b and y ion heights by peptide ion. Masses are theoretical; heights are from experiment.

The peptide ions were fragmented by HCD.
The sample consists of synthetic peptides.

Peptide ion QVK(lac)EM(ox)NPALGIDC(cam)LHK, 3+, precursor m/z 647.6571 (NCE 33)
147.113:667 y1
228.134:198 b2
284.172:125 y2
458.216:1000 b7++
557.286:104 y4
557.293:132 b4
986.461:400 b8

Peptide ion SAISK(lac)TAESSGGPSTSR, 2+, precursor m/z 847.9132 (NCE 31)
159.076:141 b2
175.119:504 y1
262.151:177 y2
272.160:1000 b3
359.193:48 b4
363.199:142 y3
474.238:49 b9++
546.264:17 b11++
547.283:161 y5
604.305:141 y6
660.356:36 b6
661.326:359 y7
717.341:55 b15++
731.393:75 b7
748.358:154 y8
804.397:70 y16++
835.390:616 y9
860.436:58 b8
964.433:133 y10
1035.470:541 y11
1136.518:514 y12
1245.596:17 b13
1336.634:166 y13
1423.666:291 y14

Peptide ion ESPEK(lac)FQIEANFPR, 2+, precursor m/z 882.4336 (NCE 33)
175.119:115 y1
217.082:33 b2
272.172:261 y2
314.135:26 b3
419.240:116 y3
516.256:27 b8++
533.283:120 y4
604.320:408 y5
643.293:55 b5
733.363:550 y6
774.396:153 y12++
790.362:28 b6
846.447:484 y7
974.505:651 y8
1121.574:1000 y9
1160.547:15 b9
1321.690:313 y10
1450.733:119 y11
1547.785:69 y12